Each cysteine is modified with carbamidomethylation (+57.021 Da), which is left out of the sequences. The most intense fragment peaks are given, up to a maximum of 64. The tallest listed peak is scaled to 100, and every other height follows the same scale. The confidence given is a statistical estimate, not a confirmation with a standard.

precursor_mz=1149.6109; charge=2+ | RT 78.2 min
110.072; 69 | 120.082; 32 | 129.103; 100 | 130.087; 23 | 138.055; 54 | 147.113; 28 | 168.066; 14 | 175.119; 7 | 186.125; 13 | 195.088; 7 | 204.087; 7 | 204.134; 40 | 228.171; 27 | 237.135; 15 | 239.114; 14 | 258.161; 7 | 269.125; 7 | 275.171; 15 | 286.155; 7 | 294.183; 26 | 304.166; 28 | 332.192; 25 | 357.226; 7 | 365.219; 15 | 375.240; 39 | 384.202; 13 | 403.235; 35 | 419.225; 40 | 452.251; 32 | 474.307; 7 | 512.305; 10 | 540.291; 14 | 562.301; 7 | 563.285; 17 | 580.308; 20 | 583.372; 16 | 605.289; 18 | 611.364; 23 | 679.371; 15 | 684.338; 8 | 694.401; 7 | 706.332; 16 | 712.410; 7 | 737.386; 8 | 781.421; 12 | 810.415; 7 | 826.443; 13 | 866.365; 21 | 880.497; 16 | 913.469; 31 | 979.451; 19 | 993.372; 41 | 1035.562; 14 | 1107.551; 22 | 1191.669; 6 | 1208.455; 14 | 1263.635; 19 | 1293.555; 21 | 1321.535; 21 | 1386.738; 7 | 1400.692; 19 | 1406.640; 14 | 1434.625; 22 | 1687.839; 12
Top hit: VKFVHTSVHGVGHSFVQSAFK
ID confidence: near certain, 99%
PTMs: none
Calculated monoisotopic mass: 2297.2069 Da
Bond coverage: 16 of 20
Source protein: Phosphopentomutase (PGM2, Q96G03)
Protein positions: 248-268
Species: Homo sapiens
Observed mass: 2297.207 Da
Order not fixed by the main ion series: V1-K2, S7-V8, G10-V11, G12-H13
What each peak is:
mz,ion
110.072,imm(H)
120.082,imm(F)
129.103,y1-H2O
130.087,y1-NH3
147.113,y1
195.088,int HG
228.171,b2
237.135,int VH
239.114,int HT
294.183,y2
357.226,b3-H2O
365.219,y3
375.240,b3
384.202,int FVH
452.251,y4
474.307,b4
562.301,y5-H2O
563.285,y5-NH3
580.308,y5
583.372,a5
611.364,b5
679.371,y6
694.401,b6-H2O
712.410,b6
781.421,b7-H2O
810.415,b15++
826.443,y7
880.497,b8-H2O
913.469,y8
1035.562,b9
1107.551,y10
1191.669,b11
1263.635,y12
1400.692,y13
1687.839,y16

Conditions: Species of origin: Homo sapiens. The sample: material: peripheral blood mononuclear cells; treatment: untreated control; extract: cytoplasmic proteins; method: LC-MS/MS, Q Exactive. The peptides come from proteins digested with trypsin. Fragmented by HCD.